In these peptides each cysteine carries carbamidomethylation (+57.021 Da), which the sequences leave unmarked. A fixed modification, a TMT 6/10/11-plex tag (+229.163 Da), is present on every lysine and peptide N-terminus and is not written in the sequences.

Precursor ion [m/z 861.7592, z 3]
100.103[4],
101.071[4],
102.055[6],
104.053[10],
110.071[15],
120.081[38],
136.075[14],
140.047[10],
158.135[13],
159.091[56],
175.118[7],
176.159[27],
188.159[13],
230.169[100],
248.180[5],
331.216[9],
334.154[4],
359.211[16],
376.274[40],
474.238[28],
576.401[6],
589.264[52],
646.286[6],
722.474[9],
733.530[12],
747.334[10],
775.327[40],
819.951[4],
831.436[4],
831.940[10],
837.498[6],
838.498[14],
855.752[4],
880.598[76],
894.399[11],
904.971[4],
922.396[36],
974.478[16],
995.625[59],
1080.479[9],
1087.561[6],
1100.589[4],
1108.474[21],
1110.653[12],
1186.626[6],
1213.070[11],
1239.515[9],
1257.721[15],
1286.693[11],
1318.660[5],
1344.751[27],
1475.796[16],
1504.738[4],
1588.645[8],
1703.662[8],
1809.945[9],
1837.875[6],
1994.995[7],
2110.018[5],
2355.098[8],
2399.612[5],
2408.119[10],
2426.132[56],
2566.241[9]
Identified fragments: 230.17 (intact tag), 880.60 (y3), 995.63 (y4), 159.09 (W immonium), 589.26 (b3), 376.27 (y1), 775.33 (b5), 120.08 (F immonium), 922.40 (b6), 474.24 (b2), 1344.75 (y7), 1108.47 (b7), 1475.80 (y8), 359.21 (b1), 1257.72 (y6), 733.53 (y2), 1110.65 (y5), 894.40 (a6), 104.05 (M immonium), 747.33 (a5), 331.22 (a1), 1080.48 (a7), 1239.52 (b8), 1588.65 (b11), 1703.66 (b12), 1995.00 (y12), 646.29 (b4), 102.06 (E immonium), 2110.02 (y13), 831.44 (y9²⁺), 904.97 (y10²⁺), 334.15 (internal FW), 855.75 (prec-H2O³⁺)
Hits:
#1 EDDGEFWMSFDDFKK (99%)
Molecular formula: C110[13C]12H174N21[15N]3O35S | Calculated mass: 2582.2608 Da | Explained intensity: 70% | Bonds covered: 14 of 14 | Protein match: Uncharacterized protein (NEMVEDRAFT_v1g243450, A7S7W7) | Position in protein: 297-311 | Protein's organism: Nematostella vectensis | Cleavage: one end was not made by the enzyme

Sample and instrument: The biological source of the sample is Nematostella vectensis. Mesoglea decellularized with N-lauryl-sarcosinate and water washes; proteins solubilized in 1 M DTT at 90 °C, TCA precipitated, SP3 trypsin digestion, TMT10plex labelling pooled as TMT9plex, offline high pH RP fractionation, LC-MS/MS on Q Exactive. The sample: material: decellularized mesoglea (extracellular matrix). Proteins were digested with trypsin. Measured on Q Exactive.